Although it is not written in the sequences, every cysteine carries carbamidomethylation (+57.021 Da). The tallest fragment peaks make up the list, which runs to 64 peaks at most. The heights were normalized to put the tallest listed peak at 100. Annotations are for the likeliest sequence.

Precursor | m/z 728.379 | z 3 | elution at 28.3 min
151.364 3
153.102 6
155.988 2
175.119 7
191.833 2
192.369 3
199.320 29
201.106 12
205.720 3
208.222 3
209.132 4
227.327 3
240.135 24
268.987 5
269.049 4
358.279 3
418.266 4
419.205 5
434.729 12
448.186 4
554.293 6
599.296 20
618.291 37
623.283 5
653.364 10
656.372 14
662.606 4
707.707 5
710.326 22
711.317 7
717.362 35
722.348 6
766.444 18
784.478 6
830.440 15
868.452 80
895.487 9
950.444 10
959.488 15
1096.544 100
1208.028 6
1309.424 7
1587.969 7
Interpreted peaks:
418.266,y_4
434.729,y_8 2+
448.186,b_4
554.293,b_6-CH4SO
618.291,b_6
623.283,internal-PDHTTA
653.364,b_7-CH4SO
656.372,y_6
717.362,b_7
766.444,b_8-CH4SO
830.440,b_8
868.452,y_8
895.487,b_9-CH4SO
959.488,b_9
1096.544,y_10
Peptide call: KGM[Oxidation]DAVVIEKPMPDHTTAVK
Probability correct: 90%
Next best: none
Modified residues: oxidation on M3
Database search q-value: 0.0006
From protein: Acetate kinase (ackA, A0A0B7H073)
Location: 46-65
Measured neutral mass: 2182.115 Da
Order not shown by the fragments: K1-D4, A5-V6, P11-M12, P13-D14, H15-T16, T17-K20

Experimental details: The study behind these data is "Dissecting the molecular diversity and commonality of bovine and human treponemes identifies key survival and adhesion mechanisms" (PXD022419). Conditions of this sample: organism: Treponema phagedenis; material: cell pellet. The peptides result from digestion with trypsin. Instrument used: Q Exactive.